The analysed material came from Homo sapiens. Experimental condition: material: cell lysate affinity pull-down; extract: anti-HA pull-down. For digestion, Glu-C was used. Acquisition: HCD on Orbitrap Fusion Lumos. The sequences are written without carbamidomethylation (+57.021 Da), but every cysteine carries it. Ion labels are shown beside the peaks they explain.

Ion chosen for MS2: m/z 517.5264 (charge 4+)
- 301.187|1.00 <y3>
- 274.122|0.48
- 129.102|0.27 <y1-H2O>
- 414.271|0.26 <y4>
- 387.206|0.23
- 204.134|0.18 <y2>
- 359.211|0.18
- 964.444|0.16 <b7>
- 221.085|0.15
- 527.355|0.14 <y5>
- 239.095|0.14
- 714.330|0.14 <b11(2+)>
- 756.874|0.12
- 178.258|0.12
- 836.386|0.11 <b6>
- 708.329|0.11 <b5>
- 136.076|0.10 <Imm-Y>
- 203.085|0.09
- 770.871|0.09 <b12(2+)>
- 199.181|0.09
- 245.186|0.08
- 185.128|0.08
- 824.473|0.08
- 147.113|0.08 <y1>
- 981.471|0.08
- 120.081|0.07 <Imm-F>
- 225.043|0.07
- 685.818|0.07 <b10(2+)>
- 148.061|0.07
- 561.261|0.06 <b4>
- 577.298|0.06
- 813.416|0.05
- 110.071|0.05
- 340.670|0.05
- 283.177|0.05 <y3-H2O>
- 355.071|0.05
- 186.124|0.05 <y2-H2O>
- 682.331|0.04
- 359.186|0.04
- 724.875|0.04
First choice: AM[+15.9949]RWFQQKYDGIILPGK
Est. probability: 0.50
Alternatives: AMRW[+15.9949]FQQKYDGIILPGK, 0.45
The site of the modification is ambiguous.
Source protein: Large ribosomal subunit protein uL5 (RPL11, P62913) | Location: 162-178 | Species: Homo sapiens